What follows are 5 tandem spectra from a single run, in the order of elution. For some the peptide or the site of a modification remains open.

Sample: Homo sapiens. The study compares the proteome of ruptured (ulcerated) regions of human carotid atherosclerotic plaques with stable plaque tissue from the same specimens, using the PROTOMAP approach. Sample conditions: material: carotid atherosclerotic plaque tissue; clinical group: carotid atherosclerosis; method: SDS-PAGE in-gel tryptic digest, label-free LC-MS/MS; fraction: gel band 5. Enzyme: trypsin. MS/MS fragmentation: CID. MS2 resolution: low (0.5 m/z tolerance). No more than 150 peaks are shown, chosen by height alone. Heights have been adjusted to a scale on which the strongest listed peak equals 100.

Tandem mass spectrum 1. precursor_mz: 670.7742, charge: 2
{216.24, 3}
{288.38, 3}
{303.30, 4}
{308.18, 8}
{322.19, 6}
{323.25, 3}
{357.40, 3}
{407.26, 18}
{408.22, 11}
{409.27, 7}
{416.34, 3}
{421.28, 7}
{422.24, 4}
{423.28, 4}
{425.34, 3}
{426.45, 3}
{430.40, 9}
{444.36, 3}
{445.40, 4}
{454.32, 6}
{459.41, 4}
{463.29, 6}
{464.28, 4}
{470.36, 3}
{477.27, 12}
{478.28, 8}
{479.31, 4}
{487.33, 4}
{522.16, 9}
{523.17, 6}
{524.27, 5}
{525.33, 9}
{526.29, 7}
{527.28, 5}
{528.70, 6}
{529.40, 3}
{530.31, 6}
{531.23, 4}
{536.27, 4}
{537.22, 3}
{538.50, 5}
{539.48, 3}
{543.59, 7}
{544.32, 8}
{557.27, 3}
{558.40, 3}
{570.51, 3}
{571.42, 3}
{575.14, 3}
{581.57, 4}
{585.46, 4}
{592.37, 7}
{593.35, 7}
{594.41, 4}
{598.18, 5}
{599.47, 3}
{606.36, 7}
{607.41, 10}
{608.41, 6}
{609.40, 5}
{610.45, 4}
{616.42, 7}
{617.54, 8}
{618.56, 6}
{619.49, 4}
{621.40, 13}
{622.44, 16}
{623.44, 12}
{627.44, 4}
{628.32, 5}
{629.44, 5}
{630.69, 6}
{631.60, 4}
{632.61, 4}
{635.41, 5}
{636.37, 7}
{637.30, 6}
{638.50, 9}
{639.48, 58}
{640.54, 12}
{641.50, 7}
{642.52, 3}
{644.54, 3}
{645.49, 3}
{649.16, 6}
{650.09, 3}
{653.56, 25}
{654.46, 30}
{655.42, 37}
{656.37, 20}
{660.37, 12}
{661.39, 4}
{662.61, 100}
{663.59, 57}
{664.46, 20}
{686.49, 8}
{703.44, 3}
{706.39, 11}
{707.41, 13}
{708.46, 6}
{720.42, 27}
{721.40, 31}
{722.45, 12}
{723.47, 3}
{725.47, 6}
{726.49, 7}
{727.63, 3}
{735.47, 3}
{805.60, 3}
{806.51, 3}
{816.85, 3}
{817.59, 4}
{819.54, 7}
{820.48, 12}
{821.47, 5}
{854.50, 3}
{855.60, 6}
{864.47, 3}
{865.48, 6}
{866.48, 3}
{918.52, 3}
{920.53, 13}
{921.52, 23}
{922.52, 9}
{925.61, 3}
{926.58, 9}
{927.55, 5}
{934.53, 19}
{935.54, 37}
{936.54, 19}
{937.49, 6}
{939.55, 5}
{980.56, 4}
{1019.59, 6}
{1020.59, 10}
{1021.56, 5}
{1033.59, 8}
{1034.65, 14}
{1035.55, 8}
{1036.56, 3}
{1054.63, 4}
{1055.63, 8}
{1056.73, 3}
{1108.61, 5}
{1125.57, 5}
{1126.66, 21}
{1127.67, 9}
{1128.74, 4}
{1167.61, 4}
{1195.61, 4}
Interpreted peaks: 303.30 = y2 | 477.27 = y3 | 606.36 = y4 | 720.42 = y5 | 819.54 = y6 | 934.53 = y7 | 1033.59 = y8 | 308.18 = b2 | 407.26 = b3 | 522.16 = b4 | 621.40 = b5 | 735.47 = b6 | 864.47 = b7 | 707.41 = a6
Assignment: M[Oxidation]C[Carbamidomethyl]VDVNEC[Propionamide]QR (0.65) or anything else (0.35)

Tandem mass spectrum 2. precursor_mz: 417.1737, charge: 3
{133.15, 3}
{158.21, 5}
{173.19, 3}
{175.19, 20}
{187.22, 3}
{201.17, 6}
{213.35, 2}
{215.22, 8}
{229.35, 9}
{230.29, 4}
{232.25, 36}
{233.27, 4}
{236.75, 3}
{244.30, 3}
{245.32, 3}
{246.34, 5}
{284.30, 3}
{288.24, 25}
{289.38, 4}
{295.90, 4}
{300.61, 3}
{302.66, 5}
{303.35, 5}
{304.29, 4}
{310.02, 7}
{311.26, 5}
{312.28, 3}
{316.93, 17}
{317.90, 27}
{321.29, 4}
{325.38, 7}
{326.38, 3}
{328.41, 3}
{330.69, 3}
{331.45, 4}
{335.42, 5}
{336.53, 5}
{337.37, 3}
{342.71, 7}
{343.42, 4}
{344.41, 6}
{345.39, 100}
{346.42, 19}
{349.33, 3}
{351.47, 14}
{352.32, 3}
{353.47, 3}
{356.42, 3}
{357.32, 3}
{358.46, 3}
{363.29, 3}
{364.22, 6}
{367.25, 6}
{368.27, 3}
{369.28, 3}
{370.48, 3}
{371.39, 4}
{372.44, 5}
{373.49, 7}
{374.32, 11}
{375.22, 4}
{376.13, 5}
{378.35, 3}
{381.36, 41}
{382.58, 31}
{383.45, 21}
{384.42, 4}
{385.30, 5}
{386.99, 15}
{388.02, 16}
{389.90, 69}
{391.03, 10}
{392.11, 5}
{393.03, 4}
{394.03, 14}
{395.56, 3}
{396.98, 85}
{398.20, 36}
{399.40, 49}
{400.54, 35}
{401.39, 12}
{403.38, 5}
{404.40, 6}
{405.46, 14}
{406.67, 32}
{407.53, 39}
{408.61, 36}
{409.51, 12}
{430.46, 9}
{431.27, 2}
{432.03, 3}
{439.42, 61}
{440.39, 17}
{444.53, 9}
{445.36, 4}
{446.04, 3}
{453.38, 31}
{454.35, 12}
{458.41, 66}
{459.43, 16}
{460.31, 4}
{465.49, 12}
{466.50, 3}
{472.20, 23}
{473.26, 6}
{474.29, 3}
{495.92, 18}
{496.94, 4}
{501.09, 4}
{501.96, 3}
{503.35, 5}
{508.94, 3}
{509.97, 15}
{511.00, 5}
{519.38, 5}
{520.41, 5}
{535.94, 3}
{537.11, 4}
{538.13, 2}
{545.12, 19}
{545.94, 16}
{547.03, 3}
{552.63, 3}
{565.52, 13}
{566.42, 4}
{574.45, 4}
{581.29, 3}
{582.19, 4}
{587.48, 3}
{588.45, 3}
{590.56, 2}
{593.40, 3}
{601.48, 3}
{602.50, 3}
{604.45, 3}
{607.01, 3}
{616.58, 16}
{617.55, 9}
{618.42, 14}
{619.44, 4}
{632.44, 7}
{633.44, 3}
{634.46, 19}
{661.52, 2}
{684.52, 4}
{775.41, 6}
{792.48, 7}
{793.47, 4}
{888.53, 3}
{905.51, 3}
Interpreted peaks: 175.19 = y1 | 232.25 = y2 | 345.39 = y3 | 618.42 = y5 | 389.90 = y6^2 | 472.20 = b3 | 316.93 = b4^2 | 396.98 = b5^2 | 453.38 = b6^2 | 509.97 = b7^2 | 215.22 = y2-NH3 | 133.15 = a1 | 458.41 = y4 or y7^2 | 473.26 = b3 M+1 | 619.44 = y5 M+1
Assignment: C[Carbamidomethyl]C[Propionamide]HC[Carbamidomethyl]C[Carbamidomethyl]LLGR (0.90)
Species: Homo sapiens

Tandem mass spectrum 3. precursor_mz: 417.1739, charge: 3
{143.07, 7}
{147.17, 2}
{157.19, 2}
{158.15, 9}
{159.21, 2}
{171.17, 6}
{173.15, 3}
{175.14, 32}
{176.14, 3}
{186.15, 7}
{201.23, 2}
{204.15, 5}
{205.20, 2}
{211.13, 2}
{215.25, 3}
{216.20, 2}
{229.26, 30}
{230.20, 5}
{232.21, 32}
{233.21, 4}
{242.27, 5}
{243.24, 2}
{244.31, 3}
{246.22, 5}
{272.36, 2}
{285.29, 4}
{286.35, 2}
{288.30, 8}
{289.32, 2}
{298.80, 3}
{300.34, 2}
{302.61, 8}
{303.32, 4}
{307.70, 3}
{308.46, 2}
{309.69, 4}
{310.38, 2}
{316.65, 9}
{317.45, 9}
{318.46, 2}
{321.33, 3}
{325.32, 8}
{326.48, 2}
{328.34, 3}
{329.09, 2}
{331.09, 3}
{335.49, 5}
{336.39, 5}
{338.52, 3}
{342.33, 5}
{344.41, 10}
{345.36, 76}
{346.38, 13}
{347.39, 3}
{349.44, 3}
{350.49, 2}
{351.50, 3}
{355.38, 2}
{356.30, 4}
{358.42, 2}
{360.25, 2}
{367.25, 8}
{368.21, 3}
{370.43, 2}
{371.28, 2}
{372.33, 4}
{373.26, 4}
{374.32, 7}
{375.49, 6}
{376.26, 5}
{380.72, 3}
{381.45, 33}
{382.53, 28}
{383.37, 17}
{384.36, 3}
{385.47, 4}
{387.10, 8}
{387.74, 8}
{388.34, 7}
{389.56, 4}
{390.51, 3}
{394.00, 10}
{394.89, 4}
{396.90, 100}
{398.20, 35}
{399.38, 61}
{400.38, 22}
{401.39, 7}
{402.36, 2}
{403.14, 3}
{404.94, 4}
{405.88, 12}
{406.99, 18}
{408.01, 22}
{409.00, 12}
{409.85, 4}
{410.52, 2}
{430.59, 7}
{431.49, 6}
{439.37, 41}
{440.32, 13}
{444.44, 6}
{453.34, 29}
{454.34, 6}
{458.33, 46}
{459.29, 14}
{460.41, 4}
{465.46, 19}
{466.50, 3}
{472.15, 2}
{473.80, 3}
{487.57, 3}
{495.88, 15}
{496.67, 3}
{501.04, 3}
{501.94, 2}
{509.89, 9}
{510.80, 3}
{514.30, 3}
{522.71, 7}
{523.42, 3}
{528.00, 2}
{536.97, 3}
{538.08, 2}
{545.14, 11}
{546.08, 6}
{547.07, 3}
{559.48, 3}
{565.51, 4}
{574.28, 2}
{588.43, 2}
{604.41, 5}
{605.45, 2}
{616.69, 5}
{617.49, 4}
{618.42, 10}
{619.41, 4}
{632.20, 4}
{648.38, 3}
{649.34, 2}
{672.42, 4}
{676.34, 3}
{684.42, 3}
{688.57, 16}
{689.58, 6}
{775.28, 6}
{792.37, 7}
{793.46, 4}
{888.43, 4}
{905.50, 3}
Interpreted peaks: 175.14 = y1 | 232.21 = y2 | 345.36 = y3 | 458.33 = y4 | 316.65 = y5^2 | 465.46 = y7^2 | 545.14 = y8^2 | 453.34 = b6^2 | 509.89 = b7^2 | 158.15 = y1-NH3 | 396.90 = y6^2 or b5^2 | 459.29 = y4 M+1
Assignment: C[Carbamidomethyl]C[Carbamidomethyl]HC[Carbamidomethyl]C[Propionamide]LLGR (0.75) or anything else (0.25)

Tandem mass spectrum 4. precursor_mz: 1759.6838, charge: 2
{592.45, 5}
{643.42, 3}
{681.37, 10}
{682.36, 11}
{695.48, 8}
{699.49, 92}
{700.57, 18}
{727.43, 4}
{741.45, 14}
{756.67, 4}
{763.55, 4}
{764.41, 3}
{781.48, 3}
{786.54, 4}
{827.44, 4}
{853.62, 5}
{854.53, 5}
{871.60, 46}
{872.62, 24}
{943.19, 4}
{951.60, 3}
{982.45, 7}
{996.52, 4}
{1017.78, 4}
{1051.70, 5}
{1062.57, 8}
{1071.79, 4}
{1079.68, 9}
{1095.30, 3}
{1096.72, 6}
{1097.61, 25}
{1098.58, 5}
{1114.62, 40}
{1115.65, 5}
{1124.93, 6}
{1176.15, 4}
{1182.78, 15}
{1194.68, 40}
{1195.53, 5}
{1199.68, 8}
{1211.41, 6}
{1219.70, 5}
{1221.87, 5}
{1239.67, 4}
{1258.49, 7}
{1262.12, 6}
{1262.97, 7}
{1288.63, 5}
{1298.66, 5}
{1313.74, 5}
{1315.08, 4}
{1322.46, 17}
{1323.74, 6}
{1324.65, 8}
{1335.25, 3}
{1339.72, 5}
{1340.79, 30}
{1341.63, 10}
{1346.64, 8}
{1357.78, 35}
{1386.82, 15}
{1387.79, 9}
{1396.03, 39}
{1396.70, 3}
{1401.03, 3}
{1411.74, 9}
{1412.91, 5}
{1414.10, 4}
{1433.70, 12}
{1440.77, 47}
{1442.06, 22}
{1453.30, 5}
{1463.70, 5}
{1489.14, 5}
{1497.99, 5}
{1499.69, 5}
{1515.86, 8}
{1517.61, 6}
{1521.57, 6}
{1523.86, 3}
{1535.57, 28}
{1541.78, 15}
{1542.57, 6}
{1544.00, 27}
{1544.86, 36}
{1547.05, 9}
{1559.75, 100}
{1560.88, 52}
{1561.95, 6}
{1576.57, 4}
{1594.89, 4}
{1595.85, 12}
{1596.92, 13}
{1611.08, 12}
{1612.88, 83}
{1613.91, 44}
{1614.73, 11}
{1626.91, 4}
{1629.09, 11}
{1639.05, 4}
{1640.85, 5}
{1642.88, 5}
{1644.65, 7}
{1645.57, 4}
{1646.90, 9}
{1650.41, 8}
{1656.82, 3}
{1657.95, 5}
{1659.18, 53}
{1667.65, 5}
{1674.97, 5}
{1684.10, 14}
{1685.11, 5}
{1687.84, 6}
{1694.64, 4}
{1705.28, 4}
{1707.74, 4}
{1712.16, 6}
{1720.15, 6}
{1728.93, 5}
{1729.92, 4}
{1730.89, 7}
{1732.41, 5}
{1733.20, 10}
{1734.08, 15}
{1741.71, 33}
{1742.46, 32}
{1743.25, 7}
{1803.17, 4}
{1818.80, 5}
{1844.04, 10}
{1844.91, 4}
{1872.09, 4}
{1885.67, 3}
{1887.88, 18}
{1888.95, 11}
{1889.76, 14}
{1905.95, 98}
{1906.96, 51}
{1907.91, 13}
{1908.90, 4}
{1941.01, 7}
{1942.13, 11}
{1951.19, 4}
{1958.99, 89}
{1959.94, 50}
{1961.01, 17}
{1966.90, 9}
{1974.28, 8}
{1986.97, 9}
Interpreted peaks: 699.49 = y6 | 871.60 = y8 | 1114.62 = y10 | 1357.78 = y12 | 1559.75 = y14 | 1905.95 = y17 | 1079.68 = b10 | 1194.68 = b11 | 1440.77 = b13 | 1612.88 = b15 | 1844.04 = b17 | 1958.99 = b18 | 853.62 = y8-H2O | 854.53 = y8-NH3 | 1096.72 = y10-H2O | 1097.61 = y10-NH3 | 1339.72 = y12-H2O | 1340.79 = y12-NH3 | 1541.78 = y14-H2O | 1656.82 = y15-H2O | 1887.88 = y17-H2O | 1386.82 = y25-H2O^2 | 1544.00 = y28-H2O^2 | 1062.57 = b10-NH3 | 1323.74 = b12-H2O | 1324.65 = b12-NH3 | 1594.89 = b15-H2O | 1595.85 = b15-NH3 | 1941.01 = b18-H2O | 1051.70 = a10 | 1313.74 = a12 | 700.57 = y6 M+1 | 872.62 = y8 M+1 | 1098.58 = y10-NH3 M+1 | 1115.65 = y10 M+1 | 1195.53 = b11 M+1 | 1341.63 = y12-NH3 M+1 | 1560.88 = y14 M+1 | 1596.92 = b15-NH3 M+1 | 1613.91 = b15 M+1 | 1844.91 = b17 M+1 | 1888.95 = y17-H2O M+1 | 1906.96 = y17 M+1 | 1959.94 = b18 M+1
Assignment: SNPDQADVDHDFVGDAC[Carbamidomethyl]DSDQDQDGDGHQDSR with an M+1 precursor (0.75) or SNPDQADVDHDFVGDAC[Carbamidomethyl]DSDQ[Deamidated]DQDGDGHQDSR (0.10) or anything else (0.15)
Either deamidation, or the instrument picked a heavier isotope.
Species: Homo sapiens

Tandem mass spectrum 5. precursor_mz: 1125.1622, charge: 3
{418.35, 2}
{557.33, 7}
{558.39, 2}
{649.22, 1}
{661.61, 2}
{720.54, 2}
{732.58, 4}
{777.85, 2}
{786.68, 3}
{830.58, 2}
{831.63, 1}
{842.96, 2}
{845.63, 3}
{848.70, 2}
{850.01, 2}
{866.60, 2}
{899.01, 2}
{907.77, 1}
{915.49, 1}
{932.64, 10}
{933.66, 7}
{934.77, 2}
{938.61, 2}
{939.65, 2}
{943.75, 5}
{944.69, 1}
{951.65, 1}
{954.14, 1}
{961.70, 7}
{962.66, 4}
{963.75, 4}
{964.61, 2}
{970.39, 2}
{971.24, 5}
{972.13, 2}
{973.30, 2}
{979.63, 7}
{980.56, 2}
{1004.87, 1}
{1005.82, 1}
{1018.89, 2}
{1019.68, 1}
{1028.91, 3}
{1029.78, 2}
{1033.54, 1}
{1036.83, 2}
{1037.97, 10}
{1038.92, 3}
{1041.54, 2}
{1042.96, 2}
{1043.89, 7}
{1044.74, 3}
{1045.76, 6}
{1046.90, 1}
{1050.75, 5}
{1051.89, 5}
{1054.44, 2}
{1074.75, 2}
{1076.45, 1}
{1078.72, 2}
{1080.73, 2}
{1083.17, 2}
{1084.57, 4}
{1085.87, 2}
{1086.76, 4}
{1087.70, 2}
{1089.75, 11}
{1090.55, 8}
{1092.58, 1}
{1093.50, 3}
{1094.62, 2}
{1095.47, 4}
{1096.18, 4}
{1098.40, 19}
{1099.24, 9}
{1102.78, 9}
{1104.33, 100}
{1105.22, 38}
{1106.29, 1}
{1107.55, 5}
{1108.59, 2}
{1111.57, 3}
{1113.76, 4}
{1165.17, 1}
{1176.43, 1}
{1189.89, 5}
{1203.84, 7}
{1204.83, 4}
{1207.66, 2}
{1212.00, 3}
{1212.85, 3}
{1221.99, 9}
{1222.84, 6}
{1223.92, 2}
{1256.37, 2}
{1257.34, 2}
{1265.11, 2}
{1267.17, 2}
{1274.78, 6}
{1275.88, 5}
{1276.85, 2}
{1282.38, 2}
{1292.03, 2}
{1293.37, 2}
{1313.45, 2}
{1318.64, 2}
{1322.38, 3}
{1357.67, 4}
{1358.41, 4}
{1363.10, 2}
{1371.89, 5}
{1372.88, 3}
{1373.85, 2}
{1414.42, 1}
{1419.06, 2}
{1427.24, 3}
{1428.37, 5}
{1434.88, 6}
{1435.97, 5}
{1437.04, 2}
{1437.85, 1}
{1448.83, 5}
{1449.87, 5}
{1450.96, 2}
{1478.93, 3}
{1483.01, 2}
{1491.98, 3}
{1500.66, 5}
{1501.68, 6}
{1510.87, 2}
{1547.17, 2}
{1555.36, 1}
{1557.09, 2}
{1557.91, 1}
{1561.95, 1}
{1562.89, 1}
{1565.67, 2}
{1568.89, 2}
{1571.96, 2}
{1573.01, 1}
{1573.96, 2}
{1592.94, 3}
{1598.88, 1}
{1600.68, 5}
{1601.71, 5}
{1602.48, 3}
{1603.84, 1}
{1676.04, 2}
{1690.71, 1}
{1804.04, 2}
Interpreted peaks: 732.58 = y6 | 845.63 = y7 | 932.64 = y8 | 1045.76 = y9 | 1102.78 = y10 | 1203.84 = y11 | 1274.78 = y12 | 1434.88 = y13 | 1571.96 = y14 | 786.68 = y14^2 | 1371.89 = y23^2 | 1089.75 = b8 | 1050.75 = b16^2 | 1221.99 = b20^2 | 1478.93 = b25^2 | 933.66 = y8 M+1 | 1046.90 = y9 M+1 | 1204.83 = y11 M+1 | 1275.88 = y12 M+1 | 1573.01 = y14 M+1
Assignment: M[Oxidation]VQEQC[Carbamidomethyl]C[Carbamidomethyl]HSQLEE[Methyl]LHC[Carbamidomethyl]ATGISLANEQDR (0.30) or M[Oxidation]VQEQC[Carbamidomethyl]C[Carbamidomethyl]HSQLE[Methyl]ELHC[Carbamidomethyl]ATGISLANEQDR (0.30) or M[Oxidation]VQE[Methyl]QC[Carbamidomethyl]C[Carbamidomethyl]HSQLEELHC[Carbamidomethyl]ATGISLANEQDR (0.25) or anything else (0.15)
The doubt is over which residue is modified.